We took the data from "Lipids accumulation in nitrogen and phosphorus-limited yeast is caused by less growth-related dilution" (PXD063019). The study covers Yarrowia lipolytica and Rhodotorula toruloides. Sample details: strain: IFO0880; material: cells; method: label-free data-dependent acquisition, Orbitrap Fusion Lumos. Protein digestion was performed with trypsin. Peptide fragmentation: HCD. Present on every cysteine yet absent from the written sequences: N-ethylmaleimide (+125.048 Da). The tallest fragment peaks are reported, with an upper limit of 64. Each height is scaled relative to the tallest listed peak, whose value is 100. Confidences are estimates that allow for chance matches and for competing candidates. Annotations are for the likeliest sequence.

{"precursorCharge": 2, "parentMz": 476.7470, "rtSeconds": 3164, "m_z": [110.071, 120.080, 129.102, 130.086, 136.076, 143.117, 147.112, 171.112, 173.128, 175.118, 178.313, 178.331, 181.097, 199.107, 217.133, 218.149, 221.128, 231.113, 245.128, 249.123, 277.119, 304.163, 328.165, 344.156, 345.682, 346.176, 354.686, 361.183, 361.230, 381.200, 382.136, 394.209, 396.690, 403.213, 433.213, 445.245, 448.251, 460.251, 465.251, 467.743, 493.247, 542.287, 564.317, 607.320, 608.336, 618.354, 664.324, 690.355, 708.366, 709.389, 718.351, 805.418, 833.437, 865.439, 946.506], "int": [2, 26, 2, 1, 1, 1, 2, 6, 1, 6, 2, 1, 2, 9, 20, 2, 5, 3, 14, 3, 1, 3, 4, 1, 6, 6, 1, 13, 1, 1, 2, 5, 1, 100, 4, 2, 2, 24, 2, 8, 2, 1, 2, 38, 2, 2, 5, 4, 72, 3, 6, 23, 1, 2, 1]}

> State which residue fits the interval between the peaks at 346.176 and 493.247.
They sit 147.071 apart, and that matches phenylalanine (F) (residue mass 147.068).

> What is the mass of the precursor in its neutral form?
951.479 Da, obtained as 2 × (m/z − 1.00728).

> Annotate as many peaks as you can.
175.12 is y(1) +R, 304.16 is y(2) +E, 361.18 is y(3) +G, 460.25 is y(4) +V, 607.32 is y(5) +F, 708.37 is y(6) +T, 354.69 is y(6) 2+, 805.42 is y(7) +P, 403.21 is y(7) 2+, 245.13 is b(2) +FP, 346.18 is b(3) +T, 493.25 is b(4) +F, 344.16 is y(3)-NH3, 690.36 is y(6)-H2O, 345.68 is y(6)-H2O 2+, 394.21 is y(7)-H2O 2+, 328.17 is b(3)-H2O, 217.13 is a(2), 465.25 is a(4), 467.74 is precursor-H2O 2+, 171.11 is int PT-CO, 181.10 is int PT-H2O, 199.11 is int PT, 221.13 is int TF-CO, 231.11 is int TF-H2O, 249.12 is int TF, 445.25 is int PTFV, 120.08 is imm F

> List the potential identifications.
  FPTFVGER 0.99

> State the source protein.
BY PROTMAP: gi|472583956|gb|EMS21572.1| DNA ligase [Rhodosporidium toruloides NP11] (FGENESH: predicted gene_3.203, A0A0K3CFC3, Rhodotorula toruloides), residues 520 to 527 (other genes whose proteins hold it: 2).